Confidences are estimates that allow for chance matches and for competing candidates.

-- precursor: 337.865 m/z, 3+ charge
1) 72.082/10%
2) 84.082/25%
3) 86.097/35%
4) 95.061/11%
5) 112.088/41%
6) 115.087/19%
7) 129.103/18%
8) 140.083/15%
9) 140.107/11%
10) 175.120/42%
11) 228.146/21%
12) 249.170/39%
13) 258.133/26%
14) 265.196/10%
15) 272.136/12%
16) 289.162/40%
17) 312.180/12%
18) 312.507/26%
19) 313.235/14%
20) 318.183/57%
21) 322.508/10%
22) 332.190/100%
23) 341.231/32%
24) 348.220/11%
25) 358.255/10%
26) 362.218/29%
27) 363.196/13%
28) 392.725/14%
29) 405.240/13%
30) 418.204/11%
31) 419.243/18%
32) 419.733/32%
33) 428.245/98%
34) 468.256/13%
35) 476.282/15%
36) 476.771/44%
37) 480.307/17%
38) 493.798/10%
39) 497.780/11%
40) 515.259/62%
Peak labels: Imm-L/I (86.10), Imm-R-NH3 (112.09), y1 (175.12), b2 (228.15), b4++ (249.17), y4++ (258.13), y2-NH3 (272.14), y2 (289.16), a3 (313.24), precursor-NH3+++ (332.19), b3 (341.23), b6++ (362.22), y6++ (392.73), y3 (418.20), b7++ (419.24), y7-NH3++ (419.73), y7++ (428.25), b4-NH3 (480.31), y4 (515.26)
Peptide: RAIRPENR
Posterior probability: 0.99
Modifications: none
Molecular formula: C41H74N18O12
Bond coverage: 7 of 7
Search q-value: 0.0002
Species: Homo sapiens
Order not shown by the fragments: none

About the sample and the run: Sample source (organism): Homo sapiens. Recorded for this sample: strain: U2OS; material: cells (histone gel bands from total extract). Proteolysis was carried out with trypsin. Measured on Q Exactive HF (HCD).